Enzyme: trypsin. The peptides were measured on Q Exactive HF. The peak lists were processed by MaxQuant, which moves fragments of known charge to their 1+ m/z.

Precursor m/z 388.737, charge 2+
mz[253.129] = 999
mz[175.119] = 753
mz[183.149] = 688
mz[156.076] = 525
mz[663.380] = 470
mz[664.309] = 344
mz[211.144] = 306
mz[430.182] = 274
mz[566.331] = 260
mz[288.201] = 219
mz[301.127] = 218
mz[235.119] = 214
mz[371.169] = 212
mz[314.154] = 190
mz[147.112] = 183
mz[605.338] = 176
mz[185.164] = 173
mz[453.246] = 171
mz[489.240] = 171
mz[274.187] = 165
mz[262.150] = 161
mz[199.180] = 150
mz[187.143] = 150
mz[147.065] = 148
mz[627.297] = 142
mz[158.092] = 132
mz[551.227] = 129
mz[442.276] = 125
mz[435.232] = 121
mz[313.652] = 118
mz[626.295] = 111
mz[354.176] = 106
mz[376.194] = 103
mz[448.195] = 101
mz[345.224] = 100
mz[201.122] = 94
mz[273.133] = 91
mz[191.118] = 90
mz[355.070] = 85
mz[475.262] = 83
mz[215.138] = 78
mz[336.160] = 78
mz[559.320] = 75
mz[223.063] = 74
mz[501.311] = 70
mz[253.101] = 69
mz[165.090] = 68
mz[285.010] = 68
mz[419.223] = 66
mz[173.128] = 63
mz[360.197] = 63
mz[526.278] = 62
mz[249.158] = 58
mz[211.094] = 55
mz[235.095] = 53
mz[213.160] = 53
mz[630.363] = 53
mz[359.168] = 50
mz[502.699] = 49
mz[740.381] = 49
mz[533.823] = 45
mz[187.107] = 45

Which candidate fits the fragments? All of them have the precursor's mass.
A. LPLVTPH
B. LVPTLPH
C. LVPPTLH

Select A (LPLVTPH). Matched b and y fragment ions: 7 for A, 4 for B and 3 for C.

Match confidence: 99%
Annotated peaks: 156.076: y1 | 253.129: y2 | 354.176: y3 | 453.246: y4 | 566.331: y5 | 663.380: y6 | 211.144: b2 | 235.119: y2-H2O | 435.232: y4-H2O | 183.149: a2